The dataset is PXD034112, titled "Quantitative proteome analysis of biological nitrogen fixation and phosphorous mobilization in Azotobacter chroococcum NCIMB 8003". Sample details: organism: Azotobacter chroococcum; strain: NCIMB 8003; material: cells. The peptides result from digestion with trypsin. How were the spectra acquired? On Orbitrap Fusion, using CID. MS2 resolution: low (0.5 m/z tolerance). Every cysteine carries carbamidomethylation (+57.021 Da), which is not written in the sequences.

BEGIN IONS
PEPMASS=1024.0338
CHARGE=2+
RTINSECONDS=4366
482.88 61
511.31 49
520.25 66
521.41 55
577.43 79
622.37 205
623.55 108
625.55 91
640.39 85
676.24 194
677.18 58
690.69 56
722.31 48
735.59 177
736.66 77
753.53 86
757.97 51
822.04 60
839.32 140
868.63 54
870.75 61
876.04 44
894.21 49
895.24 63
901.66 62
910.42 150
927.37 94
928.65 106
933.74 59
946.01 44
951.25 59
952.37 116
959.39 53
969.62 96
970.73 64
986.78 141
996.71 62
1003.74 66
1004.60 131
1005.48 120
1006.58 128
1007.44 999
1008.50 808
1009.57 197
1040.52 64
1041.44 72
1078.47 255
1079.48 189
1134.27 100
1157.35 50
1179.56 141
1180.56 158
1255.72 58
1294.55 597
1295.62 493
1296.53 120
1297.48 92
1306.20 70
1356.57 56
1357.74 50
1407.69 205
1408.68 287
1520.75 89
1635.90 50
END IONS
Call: ELGINLIDTAPAYGVSEER, 99%
Elemental formula: C89H143N23O32
Intensity explained: 60%
Cleavages seen: 11 of 18
Residues the ladder does not order: L2-N5, G14-V15, S16-R19
Annotation: y4 = 520.25, y6 = 676.24, y7 = 839.32, y8 = 910.42, y9 = 1007.44, y10 = 1078.47, y11 = 1179.56, y12 = 1294.55, y13 = 1407.69, y14 = 1520.75, y18^2 = 959.39, b6 = 640.39, b7 = 753.53, b9 = 969.62, b10 = 1040.52, b6-H2O = 622.37, b9-NH3 = 952.37, b6-H2O 13C = 623.55, y6 13C = 677.18, b9 13C = 970.73, y9 13C = 1008.50, y10 13C = 1079.48, y12 13C = 1295.62